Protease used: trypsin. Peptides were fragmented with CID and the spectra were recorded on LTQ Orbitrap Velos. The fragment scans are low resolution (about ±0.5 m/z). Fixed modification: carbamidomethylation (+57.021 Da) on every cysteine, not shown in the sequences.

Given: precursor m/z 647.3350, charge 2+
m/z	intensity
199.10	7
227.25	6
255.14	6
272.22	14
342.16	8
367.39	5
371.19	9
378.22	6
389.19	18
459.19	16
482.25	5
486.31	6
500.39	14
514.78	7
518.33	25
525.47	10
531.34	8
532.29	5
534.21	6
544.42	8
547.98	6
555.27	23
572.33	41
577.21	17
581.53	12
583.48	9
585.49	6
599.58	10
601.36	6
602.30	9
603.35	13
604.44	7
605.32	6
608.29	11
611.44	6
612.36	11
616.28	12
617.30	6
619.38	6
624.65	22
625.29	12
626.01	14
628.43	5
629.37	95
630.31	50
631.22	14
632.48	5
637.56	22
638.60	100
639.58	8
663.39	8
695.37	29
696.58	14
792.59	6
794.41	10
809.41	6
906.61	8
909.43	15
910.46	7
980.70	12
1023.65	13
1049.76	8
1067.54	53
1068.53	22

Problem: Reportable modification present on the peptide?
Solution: Modifications to report: none.

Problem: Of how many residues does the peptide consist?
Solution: 13 residues.

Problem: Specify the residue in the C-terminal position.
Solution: Lysine, K.

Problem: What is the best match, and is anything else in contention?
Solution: LLSADVSTESGSK - 99%

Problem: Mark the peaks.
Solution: 199.10 a2; 227.25 b2; 367.39 b4-18; 378.22 y4; 482.25 b5-18; 500.39 b5; 534.21 y11^2; 599.58 b6; 608.29 y6; 638.60 precursor-18^2; 695.37 y7; 794.41 y8; 909.43 y9; 910.46 y9 13C; 980.70 y10; 1067.54 y11; 1068.53 y11 13C

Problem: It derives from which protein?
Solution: TonB domain protein (MXAN_2305, Q1D9Z8), residues 119 to 131.